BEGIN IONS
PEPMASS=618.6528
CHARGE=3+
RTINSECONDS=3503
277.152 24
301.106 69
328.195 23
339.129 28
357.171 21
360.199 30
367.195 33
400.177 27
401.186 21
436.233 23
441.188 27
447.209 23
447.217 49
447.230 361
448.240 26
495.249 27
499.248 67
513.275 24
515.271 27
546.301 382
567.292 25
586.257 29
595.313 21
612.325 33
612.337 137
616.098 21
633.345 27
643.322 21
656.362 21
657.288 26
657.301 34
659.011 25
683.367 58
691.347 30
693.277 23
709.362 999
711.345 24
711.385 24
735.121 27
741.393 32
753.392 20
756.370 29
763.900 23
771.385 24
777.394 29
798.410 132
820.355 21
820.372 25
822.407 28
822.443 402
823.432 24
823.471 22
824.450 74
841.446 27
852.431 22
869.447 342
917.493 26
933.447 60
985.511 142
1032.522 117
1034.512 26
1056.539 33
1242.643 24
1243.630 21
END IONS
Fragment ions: y_3 360.199, y_4 447.230, y_5 546.301, y_6 709.362, y_7 822.443, y_8 985.511, y_9 1056.539, y_10 1242.643, y_13++ 763.900, b_5 513.275, b_6 612.337, b_7 798.410, b_8 869.447, b_9 1032.522, y_6-H2O 691.347, b_5-H2O 495.249, b_6-NH3 595.313, b_8-NH3 852.431, internal YL 277.152
Candidates:
1. VIDQGVWAYLYVSNAR (very high)
Intensity explained: 71% | Bond coverage: 10 of 15 | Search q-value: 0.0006 | Protein match: Solute-binding protein family 5 domain-containing protein (NEF87_000722, A0ABY6HPX9) | Protein's organism: Candidatus Lokiarchaeum | Observed mass: 1852.937 Da

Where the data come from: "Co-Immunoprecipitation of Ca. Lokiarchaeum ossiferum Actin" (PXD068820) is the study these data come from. Sample organism: Candidatus Lokiarchaeum ossiferum. Sample details: material: formaldehyde-crosslinked cell lysate; treatment: anti-Lokiactin antibody pull-down; extract: immunoprecipitation, on-bead digest. Digestion: trypsin. Spectra were acquired on timsTOF HT.